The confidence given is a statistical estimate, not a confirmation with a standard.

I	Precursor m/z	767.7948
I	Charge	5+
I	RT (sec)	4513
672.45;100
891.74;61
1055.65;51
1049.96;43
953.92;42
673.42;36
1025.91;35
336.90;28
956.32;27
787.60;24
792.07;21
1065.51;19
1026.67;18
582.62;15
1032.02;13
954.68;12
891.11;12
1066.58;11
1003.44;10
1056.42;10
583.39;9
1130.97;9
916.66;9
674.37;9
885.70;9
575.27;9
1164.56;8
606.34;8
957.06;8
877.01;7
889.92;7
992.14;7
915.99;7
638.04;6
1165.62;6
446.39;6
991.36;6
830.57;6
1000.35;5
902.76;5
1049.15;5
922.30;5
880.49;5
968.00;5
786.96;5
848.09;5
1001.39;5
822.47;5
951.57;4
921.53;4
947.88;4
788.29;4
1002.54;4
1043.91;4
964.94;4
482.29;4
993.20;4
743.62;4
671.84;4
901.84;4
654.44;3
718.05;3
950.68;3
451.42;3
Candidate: [Acetyl]-SLHILTDENVPNEK[iTRAQ8plex]SSESRDFLFSAPELTGR
ID confidence: near certain
Modified residues: acetylation on the N-terminus and an iTRAQ 8-plex tag on K14
Backbone bonds with an ion: 10 of 30
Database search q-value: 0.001
Neutral mass: 3833.938 Da
Residues the ladder does not order: S1-L5, T6-D7, P11-L22, S24-A25, L28-R31
Assignments: 336.90 [y6++], 446.39 [y4], 575.27 [y5], 606.34 [b5], 654.44 [y6-H2O], 672.45 [y6], 673.42 [y6 isotope], 822.47 [b7], 830.57 [y8], 951.57 [b8], 953.92 [b22+++], 1003.44 [b15-H2O++], 1055.65 [b25+++ or b16++], 1065.51 [b9], 1066.58 [b9 isotope], 1164.56 [b10], 1165.62 [b10 isotope]

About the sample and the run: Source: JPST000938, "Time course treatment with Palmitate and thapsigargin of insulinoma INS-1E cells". The sample was prepared from Rattus rattus. Sample details: material: INS-1E insulinoma cells; strain: INS-1E. The sample was digested using trypsin. Spectra were acquired by CID fragmentation; the instrument was LTQ Orbitrap Velos. The fragment scans are low resolution (about ±0.5 m/z).